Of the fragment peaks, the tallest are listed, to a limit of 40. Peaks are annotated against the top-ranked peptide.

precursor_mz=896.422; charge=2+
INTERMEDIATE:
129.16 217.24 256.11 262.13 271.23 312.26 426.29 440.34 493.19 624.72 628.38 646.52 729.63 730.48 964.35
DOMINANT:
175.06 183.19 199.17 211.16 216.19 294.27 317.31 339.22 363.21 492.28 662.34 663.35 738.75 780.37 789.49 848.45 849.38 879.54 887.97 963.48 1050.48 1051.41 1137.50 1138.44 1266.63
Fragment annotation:
175.06: y1
199.17: b2-NH3
216.19: b2
262.13: y2
317.31: b3
363.21: y3
492.28: y4
493.19: y4 isotope
662.34: y6
738.75: y14^2
848.45: y8
963.48: y9
1050.48: y10
1137.50: y11
Shortlist:
1) TNTPLQSSDGEGIETSR	high
Elemental formula: C71H118N22O32 | Monoisotopic mass: 1790.8282 Da | Share of listed intensity explained: 43% | Bonds covered: 11 of 16 | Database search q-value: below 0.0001 | Precursor neutral mass: 1790.829 Da | Order not fixed by the main ion series: T1-N2, P4-Q6, G10-E11, G12-I13

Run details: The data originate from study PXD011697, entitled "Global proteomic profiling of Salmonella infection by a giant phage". In terms of species, the sample is from Salmonella phage SPN3US. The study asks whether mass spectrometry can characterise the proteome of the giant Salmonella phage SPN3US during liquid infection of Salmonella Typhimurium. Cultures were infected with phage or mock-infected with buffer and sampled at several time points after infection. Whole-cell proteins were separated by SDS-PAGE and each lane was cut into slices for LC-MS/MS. The sample: material: cells; medium: M9CA medium with glucose. Digest: trypsin. Spectra from Orbitrap Fusion Lumos. Fragment m/z values are accurate only to about 0.5.